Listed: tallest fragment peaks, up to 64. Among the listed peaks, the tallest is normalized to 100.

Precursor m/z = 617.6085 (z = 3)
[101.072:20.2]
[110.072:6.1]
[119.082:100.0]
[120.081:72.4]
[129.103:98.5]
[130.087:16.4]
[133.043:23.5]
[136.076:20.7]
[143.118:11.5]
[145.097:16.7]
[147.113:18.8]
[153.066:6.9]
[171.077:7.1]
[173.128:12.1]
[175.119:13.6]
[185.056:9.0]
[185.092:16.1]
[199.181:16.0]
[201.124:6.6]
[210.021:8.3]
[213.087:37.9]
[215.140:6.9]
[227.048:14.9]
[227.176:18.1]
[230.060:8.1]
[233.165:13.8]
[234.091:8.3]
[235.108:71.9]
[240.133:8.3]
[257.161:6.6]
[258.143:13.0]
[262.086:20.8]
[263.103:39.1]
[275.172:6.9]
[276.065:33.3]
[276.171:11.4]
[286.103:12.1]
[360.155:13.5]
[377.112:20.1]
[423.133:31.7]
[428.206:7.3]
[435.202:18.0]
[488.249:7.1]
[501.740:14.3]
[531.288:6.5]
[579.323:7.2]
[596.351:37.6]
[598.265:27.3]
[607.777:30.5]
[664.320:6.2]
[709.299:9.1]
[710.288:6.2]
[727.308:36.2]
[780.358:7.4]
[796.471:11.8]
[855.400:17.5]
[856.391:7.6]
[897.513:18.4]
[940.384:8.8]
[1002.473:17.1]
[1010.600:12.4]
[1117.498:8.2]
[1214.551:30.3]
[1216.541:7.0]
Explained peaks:
- y1, 147.11
- y2, 275.17
- y3, 435.20
- y4, 598.27
- y5, 727.31
- y6, 855.40
- y6(2+), 428.21
- y7, 1002.47
- y7(2+), 501.74
- y8, 1117.50
- y9, 1214.55
- y9(2+), 607.78
- y10(2+), 664.32
- b2, 262.09
- b3, 377.11
- y1-H2O, 129.10
- y1-NH3, 130.09
- y2-H2O, 257.16
- y2-NH3, 258.14
- y5-H2O, 709.30
- y5-NH3, 710.29
- a2, 234.09
- internal-PDF, 360.16
- internal-C(+57.02)DF, 423.13
- internal-PDFK, 488.25
- internal-PDFKEY, 780.36
- imm(Q), 101.07
- imm(F), 120.08
- imm(C(cam)), 133.04
- imm(Y), 136.08
Hits: {"TC(+57.02)DFLPDFKEYC(+57.02)QK": "high"}
PTMs: carbamidomethylation on C2 and carbamidomethylation on C12; Molecular formula: C82H119N19O26S2; Calculated monoisotopic mass: 1849.8015 Da; Explained intensity: 50%; Cleavages seen: 12 of 13; Organism: Homo sapiens

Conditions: Sample species: Homo sapiens. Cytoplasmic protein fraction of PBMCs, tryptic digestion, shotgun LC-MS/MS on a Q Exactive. Recorded for this sample: material: peripheral blood mononuclear cells; treatment: inflammatory stimulation; extract: cytoplasmic protein fraction; method: Q Exactive, shotgun LC-MS/MS. The peptides result from digestion with trypsin. How were the ions fragmented? By HCD.